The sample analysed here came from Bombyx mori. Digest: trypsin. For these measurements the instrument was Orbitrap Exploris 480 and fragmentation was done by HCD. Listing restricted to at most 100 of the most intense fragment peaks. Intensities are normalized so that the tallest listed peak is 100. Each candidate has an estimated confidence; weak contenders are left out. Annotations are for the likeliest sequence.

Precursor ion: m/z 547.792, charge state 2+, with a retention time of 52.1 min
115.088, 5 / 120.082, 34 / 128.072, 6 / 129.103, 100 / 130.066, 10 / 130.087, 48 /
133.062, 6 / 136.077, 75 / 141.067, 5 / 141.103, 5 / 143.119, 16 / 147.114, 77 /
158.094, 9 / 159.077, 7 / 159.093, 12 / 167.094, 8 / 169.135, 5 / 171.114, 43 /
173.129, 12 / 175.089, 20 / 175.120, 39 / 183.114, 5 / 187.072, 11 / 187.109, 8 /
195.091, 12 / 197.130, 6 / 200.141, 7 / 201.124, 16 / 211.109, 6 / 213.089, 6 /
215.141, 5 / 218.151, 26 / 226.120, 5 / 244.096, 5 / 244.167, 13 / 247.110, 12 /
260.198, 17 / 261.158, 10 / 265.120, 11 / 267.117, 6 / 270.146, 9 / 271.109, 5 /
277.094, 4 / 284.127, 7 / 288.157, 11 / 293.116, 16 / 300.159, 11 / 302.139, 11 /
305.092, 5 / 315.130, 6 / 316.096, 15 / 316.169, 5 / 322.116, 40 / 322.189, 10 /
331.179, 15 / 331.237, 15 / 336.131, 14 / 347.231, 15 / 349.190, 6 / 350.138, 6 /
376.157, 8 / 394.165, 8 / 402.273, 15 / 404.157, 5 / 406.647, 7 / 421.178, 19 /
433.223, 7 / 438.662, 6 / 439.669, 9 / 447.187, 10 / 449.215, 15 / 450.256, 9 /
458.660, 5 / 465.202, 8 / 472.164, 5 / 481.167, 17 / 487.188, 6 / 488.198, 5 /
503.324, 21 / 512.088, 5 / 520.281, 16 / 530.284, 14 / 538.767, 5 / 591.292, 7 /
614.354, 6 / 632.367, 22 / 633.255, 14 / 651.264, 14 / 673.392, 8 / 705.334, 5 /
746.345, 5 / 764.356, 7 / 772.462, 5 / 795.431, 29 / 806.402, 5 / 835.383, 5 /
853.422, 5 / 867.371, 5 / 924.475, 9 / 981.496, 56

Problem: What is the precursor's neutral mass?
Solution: 1093.569 Da, where the mass equals 2 times (m/z − 1.00728).

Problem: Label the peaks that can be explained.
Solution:
* 129.103 = y1-H2O
* 130.087 = y1-NH3
* 136.077 = Y immonium
* 143.119 = a2
* 147.114 = y1
* 171.114 = b2
* 200.141 = y2-H2O
* 201.124 = y2-NH3
* 218.151 = y2
* 284.127 = internal ETA-H2O
* 300.159 = b3
* 302.139 = internal ETA
* 331.237 = y3
* 350.138 = internal GEY
* 394.165 = internal YET
* 402.273 = y4
* 465.202 = internal YETA
* 503.324 = y5
* 614.354 = y6-H2O
* 632.367 = y6
* 746.345 = b7-H2O
* 764.356 = b7
* 795.431 = y7
* 924.475 = y8
* 981.496 = y9

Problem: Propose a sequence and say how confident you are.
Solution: IGEYETAIAK
Confidence: confident

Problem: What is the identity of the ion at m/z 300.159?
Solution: For m/z 300.159, the assignment is b3: the first 3 residues (IGE), charge 1+.